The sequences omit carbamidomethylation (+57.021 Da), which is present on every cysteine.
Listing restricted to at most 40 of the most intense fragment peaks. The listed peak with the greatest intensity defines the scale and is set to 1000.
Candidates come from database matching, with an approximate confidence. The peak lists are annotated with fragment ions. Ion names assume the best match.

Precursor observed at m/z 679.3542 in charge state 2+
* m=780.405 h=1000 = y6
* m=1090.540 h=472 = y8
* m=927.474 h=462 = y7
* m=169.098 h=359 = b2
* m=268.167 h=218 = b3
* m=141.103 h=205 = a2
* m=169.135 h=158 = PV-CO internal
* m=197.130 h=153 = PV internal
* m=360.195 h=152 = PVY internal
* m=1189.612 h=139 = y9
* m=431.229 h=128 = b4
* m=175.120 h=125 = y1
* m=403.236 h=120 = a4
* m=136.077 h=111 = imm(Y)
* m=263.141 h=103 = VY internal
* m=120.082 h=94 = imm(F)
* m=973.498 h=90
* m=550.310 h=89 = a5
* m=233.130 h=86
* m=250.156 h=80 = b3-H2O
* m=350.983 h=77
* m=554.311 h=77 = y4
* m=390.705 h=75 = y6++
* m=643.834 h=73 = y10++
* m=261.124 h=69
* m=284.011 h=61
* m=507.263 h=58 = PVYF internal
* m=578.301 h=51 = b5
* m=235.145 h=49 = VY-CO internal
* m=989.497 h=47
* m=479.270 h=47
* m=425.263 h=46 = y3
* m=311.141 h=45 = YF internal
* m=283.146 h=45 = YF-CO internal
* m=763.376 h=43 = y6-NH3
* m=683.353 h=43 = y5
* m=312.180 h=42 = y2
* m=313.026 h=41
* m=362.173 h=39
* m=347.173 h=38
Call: APVYFPEELHR (prob. 99%)
PTMs: none
Elemental formula: C64H92N16O17
Calculated monoisotopic mass: 1356.6826 Da
Mass error: +8.3 ppm
Intensity explained: 89%
Cleavages seen: 10 of 10
Taxon: Homo sapiens
Neutral mass: 1356.694 Da
Residues whose order the peaks leave open: none

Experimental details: Source organism: Homo sapiens. The peptide ions were fragmented by HCD.